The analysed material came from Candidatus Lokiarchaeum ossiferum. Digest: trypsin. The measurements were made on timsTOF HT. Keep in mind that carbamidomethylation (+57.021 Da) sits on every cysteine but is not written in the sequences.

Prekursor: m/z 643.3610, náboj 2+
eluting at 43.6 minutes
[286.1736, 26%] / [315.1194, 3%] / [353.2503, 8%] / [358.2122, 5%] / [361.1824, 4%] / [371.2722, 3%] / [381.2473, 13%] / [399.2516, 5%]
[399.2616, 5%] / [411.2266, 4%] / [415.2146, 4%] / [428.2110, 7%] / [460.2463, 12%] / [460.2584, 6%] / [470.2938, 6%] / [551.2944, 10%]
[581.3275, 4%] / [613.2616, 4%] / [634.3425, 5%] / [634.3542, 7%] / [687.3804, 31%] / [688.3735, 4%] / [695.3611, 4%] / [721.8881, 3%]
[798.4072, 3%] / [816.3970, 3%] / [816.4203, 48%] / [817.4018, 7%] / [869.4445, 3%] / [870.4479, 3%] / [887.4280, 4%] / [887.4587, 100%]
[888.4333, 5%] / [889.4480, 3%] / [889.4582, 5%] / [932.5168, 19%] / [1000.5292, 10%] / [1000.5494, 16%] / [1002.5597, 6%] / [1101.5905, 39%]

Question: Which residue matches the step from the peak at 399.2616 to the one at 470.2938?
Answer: The match is alanine (A): gap 71.0322, residue mass 71.0371.

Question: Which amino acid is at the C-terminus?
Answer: Arginine (R).

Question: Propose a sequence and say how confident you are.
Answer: {"AITLAENIVEGR": "99%"}

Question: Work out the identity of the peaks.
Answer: 286.1736 -> b(3) | 361.1824 -> y(3) | 381.2473 -> b(4)-H2O | 399.2616 -> b(4) | 428.2110 -> internal LAEN | 460.2463 -> y(4) | 470.2938 -> b(5) | 551.2944 -> y(10)++ | 581.3275 -> b(6)-H2O | 634.3542 -> parent-H2O++ | 687.3804 -> y(6) | 695.3611 -> b(7)-H2O | 798.4072 -> y(7)-H2O | 816.4203 -> y(7) | 869.4445 -> y(8)-H2O | 870.4479 -> y(8)-NH3 | 887.4587 -> y(8) | 1000.5494 -> y(9) | 1101.5905 -> y(10)

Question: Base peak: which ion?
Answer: The signal at m/z 887.4587 corresponds to y(8), namely the last 8 residues (AENIVEGR), charge 1+.

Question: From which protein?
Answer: Ribonuclease FAU-1 (NEF87_004668, A0ABY6HXX9), residues 526 to 537.

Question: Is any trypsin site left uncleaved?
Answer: None present.

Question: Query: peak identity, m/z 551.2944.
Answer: Peak at m/z 551.2944, assigned y(10)++: the last 10 residues (TLAENIVEGR), charge 2+.